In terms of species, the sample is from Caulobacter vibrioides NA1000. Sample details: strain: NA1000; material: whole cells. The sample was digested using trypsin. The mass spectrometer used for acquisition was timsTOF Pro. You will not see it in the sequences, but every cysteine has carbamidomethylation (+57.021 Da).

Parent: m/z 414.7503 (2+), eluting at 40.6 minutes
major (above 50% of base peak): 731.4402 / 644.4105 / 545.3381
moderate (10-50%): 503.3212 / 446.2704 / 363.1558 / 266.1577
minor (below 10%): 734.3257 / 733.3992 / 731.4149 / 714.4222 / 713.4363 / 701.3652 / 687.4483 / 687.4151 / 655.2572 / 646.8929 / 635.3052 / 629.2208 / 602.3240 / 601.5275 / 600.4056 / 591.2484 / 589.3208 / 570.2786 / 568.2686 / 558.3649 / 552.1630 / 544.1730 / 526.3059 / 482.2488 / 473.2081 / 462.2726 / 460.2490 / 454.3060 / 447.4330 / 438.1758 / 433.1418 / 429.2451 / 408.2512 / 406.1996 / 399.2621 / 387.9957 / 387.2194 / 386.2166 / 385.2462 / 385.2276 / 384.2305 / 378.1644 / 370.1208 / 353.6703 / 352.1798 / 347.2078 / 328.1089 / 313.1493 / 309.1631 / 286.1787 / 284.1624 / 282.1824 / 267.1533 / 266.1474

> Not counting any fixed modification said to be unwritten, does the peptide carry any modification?
No, none to report.

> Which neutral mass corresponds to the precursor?
827.486 Da; that is (m/z − 1.00728) times 2.

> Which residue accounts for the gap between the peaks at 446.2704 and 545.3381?
A residue mass of 99.0684, that of valine (V), matches the observed gap of 99.0677.

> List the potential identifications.
PSVVVTAR
Confidence: very strong

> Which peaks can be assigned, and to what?
266.1474 [b3-H2O] | 284.1624 [b3] | 286.1787 [internal-SVV] | 347.2078 [y3] | 385.2462 [internal-SVVV] | 399.2621 [internal-VVVT] | 429.2451 [y4-NH3] | 446.2704 [y4] | 545.3381 [y5] | 644.4105 [y6] | 713.4363 [y7-H2O] | 714.4222 [y7-NH3] | 731.4402 [y7]